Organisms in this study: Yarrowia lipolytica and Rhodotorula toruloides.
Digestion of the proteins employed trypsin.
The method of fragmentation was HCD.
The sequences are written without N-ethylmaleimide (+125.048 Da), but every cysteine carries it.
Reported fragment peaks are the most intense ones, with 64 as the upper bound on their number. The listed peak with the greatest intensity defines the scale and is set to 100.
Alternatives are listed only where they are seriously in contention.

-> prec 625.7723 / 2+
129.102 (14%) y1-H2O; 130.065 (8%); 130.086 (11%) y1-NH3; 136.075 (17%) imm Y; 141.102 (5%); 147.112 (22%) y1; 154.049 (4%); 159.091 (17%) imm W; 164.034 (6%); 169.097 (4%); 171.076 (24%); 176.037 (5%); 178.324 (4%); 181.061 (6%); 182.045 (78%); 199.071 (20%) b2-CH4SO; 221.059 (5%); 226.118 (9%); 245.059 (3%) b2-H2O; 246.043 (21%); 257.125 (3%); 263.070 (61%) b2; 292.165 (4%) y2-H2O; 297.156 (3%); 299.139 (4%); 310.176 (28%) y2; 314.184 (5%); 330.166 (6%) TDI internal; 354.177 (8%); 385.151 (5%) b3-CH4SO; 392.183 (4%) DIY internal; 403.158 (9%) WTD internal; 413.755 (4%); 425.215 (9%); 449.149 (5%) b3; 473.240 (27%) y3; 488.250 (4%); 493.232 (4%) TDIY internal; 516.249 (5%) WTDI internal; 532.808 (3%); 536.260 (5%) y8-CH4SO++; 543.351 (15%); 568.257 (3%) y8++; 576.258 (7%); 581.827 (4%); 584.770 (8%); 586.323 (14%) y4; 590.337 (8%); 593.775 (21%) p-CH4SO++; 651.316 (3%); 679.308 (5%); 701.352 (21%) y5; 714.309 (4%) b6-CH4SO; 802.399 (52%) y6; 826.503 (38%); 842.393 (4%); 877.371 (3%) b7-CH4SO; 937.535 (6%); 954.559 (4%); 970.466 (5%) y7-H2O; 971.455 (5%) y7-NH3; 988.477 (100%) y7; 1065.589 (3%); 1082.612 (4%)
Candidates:
* DM(ox)WTDIYYK, 99%
Modifications: oxidation on M2 | Molecular formula: C58H79N11O18S | Calculated monoisotopic mass: 1249.5325 Da | Precursor mass error: -2.0 ppm | Matched intensity: 60%